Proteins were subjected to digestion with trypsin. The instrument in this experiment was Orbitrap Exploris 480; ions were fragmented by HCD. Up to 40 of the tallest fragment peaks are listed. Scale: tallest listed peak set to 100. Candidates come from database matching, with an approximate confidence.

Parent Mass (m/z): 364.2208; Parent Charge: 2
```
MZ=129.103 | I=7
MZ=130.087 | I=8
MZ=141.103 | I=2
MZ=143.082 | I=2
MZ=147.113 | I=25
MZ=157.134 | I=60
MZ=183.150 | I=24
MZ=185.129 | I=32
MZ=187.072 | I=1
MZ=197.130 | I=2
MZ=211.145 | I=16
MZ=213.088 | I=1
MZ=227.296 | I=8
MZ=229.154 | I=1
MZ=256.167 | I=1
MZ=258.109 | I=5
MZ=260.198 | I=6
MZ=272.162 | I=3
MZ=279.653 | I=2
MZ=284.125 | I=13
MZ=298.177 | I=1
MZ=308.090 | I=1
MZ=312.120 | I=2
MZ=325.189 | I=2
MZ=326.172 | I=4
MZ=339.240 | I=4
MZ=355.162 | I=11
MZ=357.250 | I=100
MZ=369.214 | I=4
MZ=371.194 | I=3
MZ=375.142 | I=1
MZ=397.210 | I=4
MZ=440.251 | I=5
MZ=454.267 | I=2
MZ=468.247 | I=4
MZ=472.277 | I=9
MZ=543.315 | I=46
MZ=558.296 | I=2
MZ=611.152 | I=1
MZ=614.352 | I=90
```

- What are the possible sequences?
  LAADPIK, 99%

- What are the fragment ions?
  y1-H2O = 129.103; y1-NH3 = 130.087; internal-AA = 143.082; y1 = 147.113; a2 = 157.134; internal-PI-CO = 183.150; b2 = 185.129; internal-AD = 187.072; internal-PI = 211.145; internal-DP = 213.088; b3 = 256.167; internal-AAD = 258.109; y2 = 260.198; y5²⁺ = 272.162; internal-ADP = 284.125; internal-DPI = 326.172; y3-H2O = 339.240; internal-AADP = 355.162; y3 = 357.250; b4 = 371.194; internal-ADPI = 397.210; a5 = 440.251; y4-H2O = 454.267; b5 = 468.247; y4 = 472.277; y5 = 543.315; y6 = 614.352

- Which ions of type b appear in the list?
  b2, b3, b4 and b5.

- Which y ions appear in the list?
  y1, y2, y3, y4, y5 and y6.

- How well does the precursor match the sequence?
  That is an error of -0.7 ppm, since the calculated m/z is 364.2211.